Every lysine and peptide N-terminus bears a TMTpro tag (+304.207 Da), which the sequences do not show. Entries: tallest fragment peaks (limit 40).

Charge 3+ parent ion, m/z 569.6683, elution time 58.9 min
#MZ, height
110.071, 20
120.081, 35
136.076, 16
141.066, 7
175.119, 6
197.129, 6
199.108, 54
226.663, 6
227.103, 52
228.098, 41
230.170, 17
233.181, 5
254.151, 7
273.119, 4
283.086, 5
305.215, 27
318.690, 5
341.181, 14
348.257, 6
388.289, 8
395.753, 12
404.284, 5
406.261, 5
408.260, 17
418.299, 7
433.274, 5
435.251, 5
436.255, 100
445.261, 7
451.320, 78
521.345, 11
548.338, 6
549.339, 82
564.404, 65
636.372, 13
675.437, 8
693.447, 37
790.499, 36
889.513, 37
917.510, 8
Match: MISD[-18.0106]AIPELK
Est. probability: 85%
Elemental formula: C65[13C]14H133N13[15N]4O21S; Theoretical neutral mass: 1705.9934 Da; Error: -6.0 ppm; Order not fixed by the main ion series: D4-I6
Ions assigned: 451.32 y1; 564.40 y2; 693.45 y3; 790.50 y4; 395.75 y4^2; 436.26 b1; 549.34 b2; 636.37 b3; 917.51 b6; 675.44 y3-18; 408.26 a1; 521.35 a2; 889.51 a6; 199.11 int(PE-28); 227.10 int(PE); 305.22 tag ion

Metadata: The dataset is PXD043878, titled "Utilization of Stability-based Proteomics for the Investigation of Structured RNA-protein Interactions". The sample was sourced from Homo sapiens. Experimental condition: strain: LNCaP; material: nuclear lysate. Proteins were cut into peptides with trypsin. Tandem mass spectra were obtained on Orbitrap Exploris 480 by means of HCD fragmentation.